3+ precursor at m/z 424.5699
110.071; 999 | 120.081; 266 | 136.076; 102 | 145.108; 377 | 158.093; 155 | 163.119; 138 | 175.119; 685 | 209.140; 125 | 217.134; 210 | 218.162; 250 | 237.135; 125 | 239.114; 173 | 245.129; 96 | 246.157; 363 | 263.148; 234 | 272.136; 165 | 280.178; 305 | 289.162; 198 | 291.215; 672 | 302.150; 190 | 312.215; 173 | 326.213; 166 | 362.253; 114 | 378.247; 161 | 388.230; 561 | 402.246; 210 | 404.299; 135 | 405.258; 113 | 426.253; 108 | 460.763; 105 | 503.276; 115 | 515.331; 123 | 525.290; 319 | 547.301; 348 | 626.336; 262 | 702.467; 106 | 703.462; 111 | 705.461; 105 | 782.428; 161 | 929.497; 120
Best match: [iTRAQ4plex]-TPFGVTHVNR, 0.99
Modifications: an iTRAQ 4-plex tag on the N-terminus
Formula: C54[13C]3H90N17[15N]O15
Calculated monoisotopic mass: 1270.6904 Da
Explained intensity: 68%
Protein: Radial spoke head protein 9 homolog (Rsph9, Q9D9V4)
Location: 162-171
Species: Mus musculus
Measured neutral mass: 1270.688 Da
Residues whose order the peaks leave open: none
Fragment annotation:
110.071; 999 (imm(H)) | 120.081; 266 (imm(F)) | 136.076; 102 (n/a) | 145.108; 377 (intact tag) | 158.093; 155 (y1-NH3) | 163.119; 138 (n/a) | 175.119; 685 (y1) | 209.140; 125 (internal HV-CO) | 217.134; 210 (internal PF-CO) | 218.162; 250 (a1) | 237.135; 125 (internal HV) | 239.114; 173 (internal TH) | 245.129; 96 (internal PF) | 246.157; 363 (b1) | 263.148; 234 (y4++) | 272.136; 165 (y2-NH3) | 280.178; 305 (n/a) | 289.162; 198 (y2) | 291.215; 672 (n/a) | 302.150; 190 (internal PFG) | 312.215; 173 (n/a) | 326.213; 166 (n/a) | 362.253; 114 (n/a) | 378.247; 161 (n/a) | 388.230; 561 (y3) | 402.246; 210 (n/a) | 404.299; 135 (n/a) | 405.258; 113 (n/a) | 426.253; 108 (n/a) | 460.763; 105 (n/a) | 503.276; 115 (n/a) | 515.331; 123 (n/a) | 525.290; 319 (y4) | 547.301; 348 (b4) | 626.336; 262 (y5) | 702.467; 106 (n/a) | 703.462; 111 (n/a) | 705.461; 105 (n/a) | 782.428; 161 (y7) | 929.497; 120 (y8)

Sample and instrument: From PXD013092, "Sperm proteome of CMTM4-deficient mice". Taxon: Mus musculus. Experimental condition: material: sperm; itraq mix: Cmtm4 knockout and wild type. For digestion, trypsin was used. Acquired on Q Exactive.